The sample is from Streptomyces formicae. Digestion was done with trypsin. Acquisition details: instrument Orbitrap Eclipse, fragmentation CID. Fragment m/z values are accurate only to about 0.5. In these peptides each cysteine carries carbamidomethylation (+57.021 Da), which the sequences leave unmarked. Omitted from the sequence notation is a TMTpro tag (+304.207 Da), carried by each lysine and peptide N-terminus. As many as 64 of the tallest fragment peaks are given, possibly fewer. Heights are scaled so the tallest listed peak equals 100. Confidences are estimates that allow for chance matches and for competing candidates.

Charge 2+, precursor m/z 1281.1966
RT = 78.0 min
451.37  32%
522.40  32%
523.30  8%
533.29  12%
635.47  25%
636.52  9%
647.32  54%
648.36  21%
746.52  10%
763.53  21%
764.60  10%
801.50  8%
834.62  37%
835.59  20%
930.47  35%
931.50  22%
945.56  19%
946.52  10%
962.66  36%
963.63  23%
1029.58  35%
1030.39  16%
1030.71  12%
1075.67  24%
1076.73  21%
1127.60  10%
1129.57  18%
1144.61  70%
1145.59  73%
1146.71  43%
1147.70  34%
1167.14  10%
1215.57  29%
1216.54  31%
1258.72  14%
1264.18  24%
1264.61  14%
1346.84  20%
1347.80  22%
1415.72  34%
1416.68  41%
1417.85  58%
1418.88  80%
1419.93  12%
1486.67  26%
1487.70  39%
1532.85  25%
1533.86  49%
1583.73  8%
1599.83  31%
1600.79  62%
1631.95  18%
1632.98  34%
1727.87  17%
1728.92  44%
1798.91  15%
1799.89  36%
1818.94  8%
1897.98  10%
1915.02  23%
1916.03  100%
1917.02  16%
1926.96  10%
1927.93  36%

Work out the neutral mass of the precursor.
In daltons, 2560.379, from (m/z − 1.00728) × 2.

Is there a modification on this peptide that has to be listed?
The answer is no.

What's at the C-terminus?
That is lysine (K).

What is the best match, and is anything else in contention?
NNNPGEVDAAEALQAQLAK (99%)

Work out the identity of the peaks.
451.37: y1; 522.40: y2; 523.30: y2 isotope; 533.29: b2; 635.47: y3; 636.52: y3 isotope; 647.32: b3; 648.36: b3 isotope; 746.52: y4-NH3; 763.53: y4; 764.60: y4 isotope; 801.50: b5; 834.62: y5; 835.59: y5 isotope; 930.47: b6; 931.50: b6 isotope; 945.56: y6-NH3; 946.52: y6-NH3 isotope; 962.66: y6; 963.63: y6 isotope; 1029.58: b7; 1030.39: b7 isotope; 1075.67: y7; 1076.73: y7 isotope; 1127.60: b8-NH3; 1144.61: b8; 1215.57: b9; 1258.72: a10 or y9-NH3; 1346.84: y10; 1415.72: b11; 1417.85: y11; 1486.67: b12; 1532.85: y12; 1599.83: b13; 1631.95: y13; 1727.87: b14; 1798.91: b15; 1897.98: y16-NH3; 1915.02: y16; 1926.96: b16

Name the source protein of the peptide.
Oligopeptide ABC transporter, periplasmic oligopeptide-binding protein OppA (KY5_5630, A0A291QGG7), residues 422 to 440.

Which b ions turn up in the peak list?
b2, b3, b5, b6, b7, b8, b9, b11, b12, b13, b14, b15 and b16.